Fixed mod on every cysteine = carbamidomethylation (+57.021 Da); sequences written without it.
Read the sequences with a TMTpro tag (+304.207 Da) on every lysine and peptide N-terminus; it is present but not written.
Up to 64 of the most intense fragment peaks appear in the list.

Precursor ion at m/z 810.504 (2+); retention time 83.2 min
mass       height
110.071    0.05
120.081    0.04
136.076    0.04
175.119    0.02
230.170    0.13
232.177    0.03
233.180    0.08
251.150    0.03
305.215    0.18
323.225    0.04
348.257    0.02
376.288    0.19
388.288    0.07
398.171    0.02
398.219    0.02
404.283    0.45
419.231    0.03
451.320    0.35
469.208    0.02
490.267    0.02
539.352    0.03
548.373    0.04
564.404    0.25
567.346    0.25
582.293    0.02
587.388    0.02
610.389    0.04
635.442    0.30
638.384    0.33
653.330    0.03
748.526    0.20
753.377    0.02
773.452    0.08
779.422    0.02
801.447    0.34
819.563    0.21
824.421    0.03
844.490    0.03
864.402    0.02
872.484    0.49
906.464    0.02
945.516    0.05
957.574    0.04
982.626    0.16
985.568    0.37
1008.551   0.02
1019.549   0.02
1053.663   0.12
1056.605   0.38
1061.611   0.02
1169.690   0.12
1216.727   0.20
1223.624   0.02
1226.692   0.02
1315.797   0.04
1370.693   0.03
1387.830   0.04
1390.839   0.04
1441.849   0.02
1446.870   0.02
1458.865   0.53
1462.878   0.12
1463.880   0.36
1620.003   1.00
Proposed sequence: VYAYALALK
Estimated confidence: very strong, 99%
Other candidates: none close
Chemical formula: C66[13C]14H128N12[15N]4O18 | Calculated monoisotopic mass: 1618.9944 Da | Explained intensity: 75% | Protein match: ADP-sugar pyrophosphatase (Nudt5, Q6AY63) | Taxon: Rattus norvegicus | Neutral mass: 1618.993 Da | Order not fixed by the main ion series: none
Interpreted peaks: 136.076 immonium Y, 305.215 cleaved tag, 376.288 a1, 398.171 YAY internal, 404.283 b1, 419.231 AYAL internal, 451.320 y1, 469.208 YAYA internal, 539.352 a2, 564.404 y2, 567.346 b2, 610.389 a3, 635.442 y3, 638.384 b3, 748.526 y4, 773.452 a4, 801.447 b4, 819.563 y5, 844.490 a5, 872.484 b5, 957.574 a6, 982.626 y6, 985.568 b6, 1053.663 y7, 1056.605 b7, 1169.690 b8, 1216.727 y8, 1620.003 p

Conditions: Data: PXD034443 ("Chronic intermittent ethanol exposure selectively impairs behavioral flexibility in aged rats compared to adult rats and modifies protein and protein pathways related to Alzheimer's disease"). Organism: Rattus norvegicus. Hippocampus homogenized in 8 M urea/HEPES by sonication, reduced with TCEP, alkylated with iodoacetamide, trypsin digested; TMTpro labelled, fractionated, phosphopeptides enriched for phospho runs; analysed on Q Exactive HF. Sample conditions: material: hippocampus; time: young adult (8 weeks old at start); tmt mix: ethanol gavage and water gavage rats; fraction: 23. Peptides were produced with trypsin as the protease. These spectra were measured on Q Exactive HF.